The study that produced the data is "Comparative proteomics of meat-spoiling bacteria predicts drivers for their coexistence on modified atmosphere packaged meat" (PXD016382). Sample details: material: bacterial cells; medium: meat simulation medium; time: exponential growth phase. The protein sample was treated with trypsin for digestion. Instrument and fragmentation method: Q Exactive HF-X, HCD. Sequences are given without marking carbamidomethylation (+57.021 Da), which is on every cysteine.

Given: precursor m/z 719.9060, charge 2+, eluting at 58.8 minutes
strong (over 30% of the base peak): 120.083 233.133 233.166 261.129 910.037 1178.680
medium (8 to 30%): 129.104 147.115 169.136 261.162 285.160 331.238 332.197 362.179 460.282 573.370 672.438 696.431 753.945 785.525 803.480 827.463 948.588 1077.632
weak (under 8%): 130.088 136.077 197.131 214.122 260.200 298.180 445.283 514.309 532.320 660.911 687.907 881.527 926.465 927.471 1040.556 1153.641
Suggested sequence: M[Oxidation]ITEYLVLEAIK, probability 0.99
Modified residues: oxidation on M1
Monoisotopic mass: 1437.7789 Da
Mass error: +12.9 ppm
Explained intensity: 49%
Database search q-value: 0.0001
Precursor neutral mass: 1437.797 Da
Stretches of unproven order: M1-I2
Annotated peaks: a2 233.133, y10 1178.680, b2 261.129, y1-18 129.104, y8 948.588, y7 785.525, y5 573.370, y6 672.438, y1 147.115, b3 362.179, y9 1077.632, y4 460.282, y3 331.238, b2-64 197.131, precursor-64^2 687.907, Imm-Y 136.077, y2 260.200, b3-64 298.180, y1-17 130.088